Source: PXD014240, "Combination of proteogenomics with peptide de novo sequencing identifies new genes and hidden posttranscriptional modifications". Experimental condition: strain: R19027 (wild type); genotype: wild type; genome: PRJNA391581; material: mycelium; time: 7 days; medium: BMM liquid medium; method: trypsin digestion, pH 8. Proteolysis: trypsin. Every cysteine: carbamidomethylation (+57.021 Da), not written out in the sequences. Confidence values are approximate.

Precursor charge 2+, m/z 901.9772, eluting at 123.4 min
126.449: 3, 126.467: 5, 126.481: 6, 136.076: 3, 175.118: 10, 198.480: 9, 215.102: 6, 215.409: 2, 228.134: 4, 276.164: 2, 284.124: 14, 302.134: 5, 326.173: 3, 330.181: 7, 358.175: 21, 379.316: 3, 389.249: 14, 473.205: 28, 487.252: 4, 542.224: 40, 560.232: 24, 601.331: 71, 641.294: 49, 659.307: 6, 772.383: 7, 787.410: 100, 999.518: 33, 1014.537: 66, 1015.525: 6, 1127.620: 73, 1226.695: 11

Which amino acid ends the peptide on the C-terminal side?
Arginine (R)

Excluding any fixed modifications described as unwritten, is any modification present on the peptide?
No reportable modification.

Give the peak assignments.
787.410 = y6; 1127.620 = y9; 601.331 = y5; 1014.537 = y8; 999.518 = b9-NH3; 473.205 = b4-NH3; 560.232 = b5-NH3; 358.175 = b3-NH3; 284.124 = VDS-H2O internal; 389.249 = y3; 1226.695 = y10; 175.118 = y1; 772.383 = b7-NH3; 659.307 = b6-NH3; 215.102 = VD internal; 302.134 = VDS internal; 487.252 = y4-NH3; 228.134 = IN internal; 326.173 = PDL internal; 276.164 = y2

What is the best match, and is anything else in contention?
QFVDSVINIWPDLTR
Posterior probability: 98%

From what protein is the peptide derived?
Trehalase (SMACR_00220, A0A8S9A3Y8), residues 128 to 142.

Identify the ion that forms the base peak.
m/z 787.410 corresponds to y6, i.e. the last 6 residues (WPDLTR), charge 1+.